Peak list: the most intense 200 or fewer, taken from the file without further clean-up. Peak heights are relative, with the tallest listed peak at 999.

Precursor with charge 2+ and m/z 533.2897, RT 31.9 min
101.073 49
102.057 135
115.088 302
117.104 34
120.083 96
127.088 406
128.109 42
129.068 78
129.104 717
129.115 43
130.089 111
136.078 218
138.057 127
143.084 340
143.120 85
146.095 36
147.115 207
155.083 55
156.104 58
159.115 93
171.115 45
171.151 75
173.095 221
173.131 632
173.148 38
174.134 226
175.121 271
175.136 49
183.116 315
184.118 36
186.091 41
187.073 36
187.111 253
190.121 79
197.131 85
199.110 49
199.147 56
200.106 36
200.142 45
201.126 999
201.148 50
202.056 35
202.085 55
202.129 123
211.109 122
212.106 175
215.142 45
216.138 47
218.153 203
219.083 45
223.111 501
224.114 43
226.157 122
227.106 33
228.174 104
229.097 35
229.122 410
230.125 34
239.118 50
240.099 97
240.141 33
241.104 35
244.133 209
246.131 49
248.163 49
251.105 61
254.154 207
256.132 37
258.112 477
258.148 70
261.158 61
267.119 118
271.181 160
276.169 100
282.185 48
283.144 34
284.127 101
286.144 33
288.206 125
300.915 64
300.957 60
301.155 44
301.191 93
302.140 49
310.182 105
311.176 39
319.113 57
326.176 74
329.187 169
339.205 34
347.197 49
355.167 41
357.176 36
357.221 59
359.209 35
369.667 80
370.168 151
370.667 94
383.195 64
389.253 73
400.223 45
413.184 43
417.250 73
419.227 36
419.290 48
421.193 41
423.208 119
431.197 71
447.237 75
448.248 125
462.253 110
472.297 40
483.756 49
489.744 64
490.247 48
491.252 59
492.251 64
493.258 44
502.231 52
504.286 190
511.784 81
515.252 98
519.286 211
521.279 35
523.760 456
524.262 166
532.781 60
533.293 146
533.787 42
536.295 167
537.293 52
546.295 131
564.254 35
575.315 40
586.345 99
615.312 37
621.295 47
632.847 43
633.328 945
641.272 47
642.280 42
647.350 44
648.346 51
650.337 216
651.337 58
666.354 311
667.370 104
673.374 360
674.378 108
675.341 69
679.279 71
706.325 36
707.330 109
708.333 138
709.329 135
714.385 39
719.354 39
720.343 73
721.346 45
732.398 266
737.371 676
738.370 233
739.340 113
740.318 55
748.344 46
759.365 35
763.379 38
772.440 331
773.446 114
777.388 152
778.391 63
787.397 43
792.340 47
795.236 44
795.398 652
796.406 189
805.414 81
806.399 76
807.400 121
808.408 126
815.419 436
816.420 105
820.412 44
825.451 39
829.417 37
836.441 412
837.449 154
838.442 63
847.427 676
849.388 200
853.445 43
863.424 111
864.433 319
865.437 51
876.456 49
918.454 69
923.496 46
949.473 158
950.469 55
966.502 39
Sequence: (+43.01)-VKEFATEAK (0.90)
Calculated monoisotopic mass: 1064.5502 Da | Bond coverage: 8 of 8 | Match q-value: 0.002 | Measured neutral mass: 1064.565 Da
Matched peaks:
m/z 201.126: y(2)-NH3
m/z 129.104: y(1)-H2O
m/z 795.398: y(7)
m/z 143.084: b(1)
m/z 666.354: y(6)
m/z 115.088: a(1)
m/z 519.286: y(5)
m/z 147.115: y(1)
m/z 254.154: b(2)-NH3
m/z 218.153: y(2)
m/z 796.406: y(7) M+1
m/z 329.187: y(3)-H2O
m/z 271.181: b(2)
m/z 777.388: y(7)-H2O
m/z 533.293: p++
m/z 102.057: immonium E
m/z 448.248: y(4)
m/z 130.089: y(1)-NH3
m/z 462.253: y(8)++
m/z 284.127: int(ATE-H2O)
m/z 120.083: immonium F
m/z 383.195: b(3)-NH3
m/z 778.391: y(7)-H2O M+1
m/z 648.346: y(6)-H2O
m/z 302.140: int(ATE)
m/z 347.197: y(3)
m/z 923.496: y(8)
m/z 200.142: y(2)-H2O
m/z 400.223: b(3)
m/z 301.155: b(5)-NH3++

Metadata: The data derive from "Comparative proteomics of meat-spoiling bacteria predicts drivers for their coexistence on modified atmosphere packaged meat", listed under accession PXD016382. The sample: material: bacterial cells; medium: meat simulation medium; time: exponential growth phase. Enzyme used for proteolysis: trypsin. Instrument = Q Exactive HF-X; fragmentation = HCD.